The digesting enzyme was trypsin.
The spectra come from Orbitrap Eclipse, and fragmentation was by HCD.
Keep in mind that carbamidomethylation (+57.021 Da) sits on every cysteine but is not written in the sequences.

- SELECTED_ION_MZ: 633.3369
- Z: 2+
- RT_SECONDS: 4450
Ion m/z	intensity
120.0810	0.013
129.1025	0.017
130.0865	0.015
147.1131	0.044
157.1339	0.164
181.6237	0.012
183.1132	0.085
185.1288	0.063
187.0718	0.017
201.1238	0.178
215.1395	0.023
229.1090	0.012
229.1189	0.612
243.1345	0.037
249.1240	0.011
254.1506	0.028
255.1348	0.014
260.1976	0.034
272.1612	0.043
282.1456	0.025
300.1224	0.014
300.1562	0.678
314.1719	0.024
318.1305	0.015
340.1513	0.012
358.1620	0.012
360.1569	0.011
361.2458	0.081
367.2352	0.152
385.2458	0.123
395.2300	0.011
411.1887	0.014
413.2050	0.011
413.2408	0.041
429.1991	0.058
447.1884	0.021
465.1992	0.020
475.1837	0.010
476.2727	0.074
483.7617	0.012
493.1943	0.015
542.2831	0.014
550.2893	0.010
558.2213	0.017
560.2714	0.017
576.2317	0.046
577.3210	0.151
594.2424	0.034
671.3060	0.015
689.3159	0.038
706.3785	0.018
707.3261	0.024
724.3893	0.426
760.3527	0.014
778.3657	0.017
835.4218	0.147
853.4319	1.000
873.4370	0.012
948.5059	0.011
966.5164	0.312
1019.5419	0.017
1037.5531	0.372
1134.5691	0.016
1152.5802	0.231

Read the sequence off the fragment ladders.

The precursor is at m/z 633.3369, its charge is 2+, and its neutral mass is 1264.659 Da.

The y series is read from the C-terminus and starts from water plus a proton (19.018):
y1 147.1131: +128.0953 = K
y2 260.1976: +113.0845 = L/I
y3 361.2458: +101.0482 = T
y4 476.2727: +115.0269 = D
y5 577.3210: +101.0483 = T
y6 724.3893: +147.0683 = F
y7 853.4319: +129.0426 = E
y8 966.5164: +113.0845 = L/I
y9 1037.5531: +71.0367 = A
y10 1152.5802: +115.0271 = D
MH+ exceeds the last y ion by 113.09, corresponding to L/I

The b series is read from the N-terminus and starts from a proton (1.007):
b2 229.1189: +228.1116 = tentatively D + L/I, or E + V, or M + P, order unknown
b3 300.1562: +71.0373 = A
b4 413.2408: +113.0846 = L/I
b5 542.2831: +129.0423 = E

Match: LDAIEFTDTIK, calculated mass 1264.655 Da. The mass differences alone cannot distinguish L from I.

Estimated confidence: very strong
Fragment matches:
147.11 → y1
260.20 → y2
361.25 → y3
476.27 → y4
577.32 → y5
724.39 → y6
853.43 → y7
966.52 → y8
483.76 → y8++
1037.55 → y9
1152.58 → y10
229.12 → b2
300.16 → b3
413.24 → b4
542.28 → b5
129.10 → y1-H2O
130.09 → y1-NH3
706.38 → y6-H2O
835.42 → y7-H2O
948.51 → y8-H2O
1019.54 → y9-H2O
1134.57 → y10-H2O
282.15 → b3-H2O
395.23 → b4-H2O
201.12 → a2
272.16 → a3
385.25 → a4
157.13 → AI-CO internal
185.13 → AI internal
187.07 → DA internal
215.14 → TI internal
243.13 → IE internal
249.12 → FT internal
300.12 → TDT-H2O internal
314.17 → AIE internal
318.13 → TDT internal
429.20 → DAIE internal
465.20 → FTDT internal
493.19 → EFTD internal
120.08 → immonium F